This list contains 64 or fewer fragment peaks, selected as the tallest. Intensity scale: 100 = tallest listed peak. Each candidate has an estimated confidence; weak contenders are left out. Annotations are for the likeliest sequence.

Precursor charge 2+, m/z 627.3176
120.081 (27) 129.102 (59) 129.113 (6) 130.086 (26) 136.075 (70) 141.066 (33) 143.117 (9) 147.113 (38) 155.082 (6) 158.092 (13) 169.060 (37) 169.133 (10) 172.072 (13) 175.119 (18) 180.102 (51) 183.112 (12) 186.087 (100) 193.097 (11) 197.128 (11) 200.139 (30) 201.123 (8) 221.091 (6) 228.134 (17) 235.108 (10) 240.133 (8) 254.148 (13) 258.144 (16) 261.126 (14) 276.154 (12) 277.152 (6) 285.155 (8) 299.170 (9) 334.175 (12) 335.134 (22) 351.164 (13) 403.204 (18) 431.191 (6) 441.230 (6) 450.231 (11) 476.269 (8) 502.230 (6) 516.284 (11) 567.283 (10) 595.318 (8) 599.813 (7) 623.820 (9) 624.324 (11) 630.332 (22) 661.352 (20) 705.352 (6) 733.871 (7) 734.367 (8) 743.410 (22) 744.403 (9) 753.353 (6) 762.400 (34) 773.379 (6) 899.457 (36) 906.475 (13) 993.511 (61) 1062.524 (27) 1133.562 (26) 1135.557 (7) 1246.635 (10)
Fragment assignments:
ion	m/z
imm R	129.113
imm Y	136.075
y1-NH3	158.092
y1	175.119
b2-CH4SO	197.128
internal LGG	228.134
b2	261.126
internal NLG	285.155
y4	403.204
y5	516.284
p-CH4SO²⁺	595.318
y6	630.332
y7	743.410
y8	906.475
y9	993.511
Proposed peptides:
#1 LM[Oxidation]SYLNLGGNR: 99%
Modifications: oxidation on M2
Chemical formula: C53H88N16O17S
Error: -2.2 ppm
Share of listed intensity explained: 26%
Bond coverage: 7 of 10
Neutral mass: 1252.621 Da
Order not fixed by the main ion series: L1-M2, G8-N10
Likely interfering peptide: ANLNGYLAYHTGQSLEK/3 at m/z 626.98, with y1 147.113, b2 186.087, y2 276.154, b3 299.170, y4 476.269, y6 661.352, y7 762.400, y8 899.457, y9 1062.524, y10 1133.562, y11 1246.635

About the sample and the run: Taxon: Arabidopsis thaliana. The study examines how Rubisco large subunit (RbcL) in Arabidopsis is processed at its N-terminus by chloroplast aminopeptidases (MetAP1C, AMPP2) and the acetyltransferase GNAT7. It asks how disrupting this pathway affects Rubisco assembly, stimulation and stability. This dataset is a quantitative proteome analysis related to AMPP2. Digestion protease: trypsin. Measured on Orbitrap Exploris 480 (HCD).